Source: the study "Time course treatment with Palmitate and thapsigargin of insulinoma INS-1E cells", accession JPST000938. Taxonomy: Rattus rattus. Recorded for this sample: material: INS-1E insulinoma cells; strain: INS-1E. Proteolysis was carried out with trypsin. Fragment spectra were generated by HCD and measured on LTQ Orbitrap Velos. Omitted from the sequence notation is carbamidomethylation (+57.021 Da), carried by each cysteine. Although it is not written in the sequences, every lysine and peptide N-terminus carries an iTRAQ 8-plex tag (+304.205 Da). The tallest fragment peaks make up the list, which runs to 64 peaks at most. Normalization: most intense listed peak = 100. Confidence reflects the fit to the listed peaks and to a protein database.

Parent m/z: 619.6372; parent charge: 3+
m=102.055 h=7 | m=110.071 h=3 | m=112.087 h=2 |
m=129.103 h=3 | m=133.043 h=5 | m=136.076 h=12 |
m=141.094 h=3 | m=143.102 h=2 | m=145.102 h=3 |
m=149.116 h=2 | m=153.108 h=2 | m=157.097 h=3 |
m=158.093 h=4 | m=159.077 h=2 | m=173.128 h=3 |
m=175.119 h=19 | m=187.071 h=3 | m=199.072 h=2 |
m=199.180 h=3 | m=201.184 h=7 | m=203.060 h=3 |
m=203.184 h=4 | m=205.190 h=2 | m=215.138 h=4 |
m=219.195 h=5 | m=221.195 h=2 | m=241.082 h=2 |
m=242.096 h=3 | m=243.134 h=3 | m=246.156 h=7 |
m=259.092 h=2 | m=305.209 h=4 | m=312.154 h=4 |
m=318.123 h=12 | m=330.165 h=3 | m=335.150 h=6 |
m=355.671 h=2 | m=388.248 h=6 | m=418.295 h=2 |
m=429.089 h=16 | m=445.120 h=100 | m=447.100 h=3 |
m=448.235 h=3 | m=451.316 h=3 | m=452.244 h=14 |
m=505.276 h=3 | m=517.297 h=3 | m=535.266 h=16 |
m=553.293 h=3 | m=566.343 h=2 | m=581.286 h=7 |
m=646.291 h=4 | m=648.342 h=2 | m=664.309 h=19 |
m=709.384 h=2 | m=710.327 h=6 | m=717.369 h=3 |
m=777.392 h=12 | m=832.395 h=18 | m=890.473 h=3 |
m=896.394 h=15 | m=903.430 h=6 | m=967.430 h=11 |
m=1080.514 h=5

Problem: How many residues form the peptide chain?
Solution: Residues: 13.

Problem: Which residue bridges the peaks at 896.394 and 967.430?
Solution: The gap comes to 71.036. The residue that fits is alanine (A), residue mass 71.037.

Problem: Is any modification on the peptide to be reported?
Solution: Yes, it bears oxidation on M1.

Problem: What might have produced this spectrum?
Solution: M(ox)EEADALIESLCR (confidence 0.99)

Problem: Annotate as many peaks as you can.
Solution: 664.309 (y(5)), 175.119 (y(1)), 832.395 (b(5)-CH4SO), 535.266 (y(4)), 896.394 (b(5)), 452.244 (b(1)), 318.123 (y(2)-NH3), 777.392 (y(6)), 967.430 (b(6)), 102.055 (immonium E), 581.286 (b(2)), 710.327 (b(3)), 903.430 (b(6)-CH4SO), 335.150 (y(2)), 133.043 (immonium C(cam)), 1080.514 (b(7)), 646.291 (y(5)-H2O), 158.093 (y(1)-NH3), 312.154 (internal IES-H2O), 305.209 (cleaved tag), 517.297 (b(2)-CH4SO), 330.165 (internal IES), 448.235 (y(3)), 890.473 (y(7)), 553.293 (a(2)), 717.369 (b(4)-CH4SO), 112.087 (immonium R-NH3)

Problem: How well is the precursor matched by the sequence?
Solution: Taking 619.6394 as the calculated m/z, the error equals -3.5 ppm.

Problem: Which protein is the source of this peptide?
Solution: 26S proteasome non-ATPase regulatory subunit 1 (Psmd1, O88761, Rattus norvegicus), residues 560 to 572.

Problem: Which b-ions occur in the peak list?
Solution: b1, b2, b3, b5, b6 and b7.

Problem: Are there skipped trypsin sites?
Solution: The peptide contains none.